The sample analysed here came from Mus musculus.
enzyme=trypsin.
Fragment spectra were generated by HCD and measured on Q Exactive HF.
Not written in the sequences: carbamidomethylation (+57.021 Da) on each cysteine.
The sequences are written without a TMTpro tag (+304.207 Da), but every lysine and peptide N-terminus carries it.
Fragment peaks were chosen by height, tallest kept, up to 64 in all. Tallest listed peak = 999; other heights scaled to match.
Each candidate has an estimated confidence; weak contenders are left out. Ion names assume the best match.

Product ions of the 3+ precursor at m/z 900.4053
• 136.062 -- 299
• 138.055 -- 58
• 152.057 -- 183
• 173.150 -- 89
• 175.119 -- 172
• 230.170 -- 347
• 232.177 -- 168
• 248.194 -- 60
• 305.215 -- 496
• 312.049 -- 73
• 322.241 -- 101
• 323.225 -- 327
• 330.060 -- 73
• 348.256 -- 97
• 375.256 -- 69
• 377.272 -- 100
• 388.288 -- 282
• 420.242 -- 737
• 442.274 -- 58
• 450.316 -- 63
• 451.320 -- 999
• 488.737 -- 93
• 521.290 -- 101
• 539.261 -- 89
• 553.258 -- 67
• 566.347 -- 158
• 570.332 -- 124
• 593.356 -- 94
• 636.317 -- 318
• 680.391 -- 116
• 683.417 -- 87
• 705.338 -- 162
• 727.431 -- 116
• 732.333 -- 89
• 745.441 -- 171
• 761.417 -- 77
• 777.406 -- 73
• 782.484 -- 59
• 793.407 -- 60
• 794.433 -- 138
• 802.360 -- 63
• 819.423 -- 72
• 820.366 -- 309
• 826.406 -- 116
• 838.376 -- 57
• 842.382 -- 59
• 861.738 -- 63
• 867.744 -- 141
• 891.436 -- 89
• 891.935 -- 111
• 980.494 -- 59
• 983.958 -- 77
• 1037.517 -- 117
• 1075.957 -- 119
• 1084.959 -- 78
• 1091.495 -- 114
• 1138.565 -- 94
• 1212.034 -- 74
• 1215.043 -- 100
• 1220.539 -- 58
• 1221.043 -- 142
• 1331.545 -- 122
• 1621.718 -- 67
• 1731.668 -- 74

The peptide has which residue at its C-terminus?
The residue is lysine (K).

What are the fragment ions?
451.320 is y1 | 420.242 is b1 | 305.215 is intact tag | 636.317 is b3 | 820.366 is b5-H3PO4 | 705.338 is b4-H3PO4 | 566.347 is y2 | 867.744 is parent-H3PO4^3 | 794.433 is y4 | 1331.545 is b9 | 1075.957 is b18-H3PO4^2 | 1037.517 is y7 | 680.391 is y3 | 1091.495 is y18-H3PO4^2 | 891.935 is y14^2 13C | 521.290 is b2 | 1138.565 is y8 | 488.737 is b6-H3PO4^2 | 732.333 is b11-H3PO4^2 | 891.436 is y14^2 | 777.406 is y4-NH3 | 1621.718 is b13-H3PO4 | 553.258 is b7-H3PO4^2 | 980.494 is y6

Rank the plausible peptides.
DTDS(+79.97)DREAGTETGGENNDK, probability 98%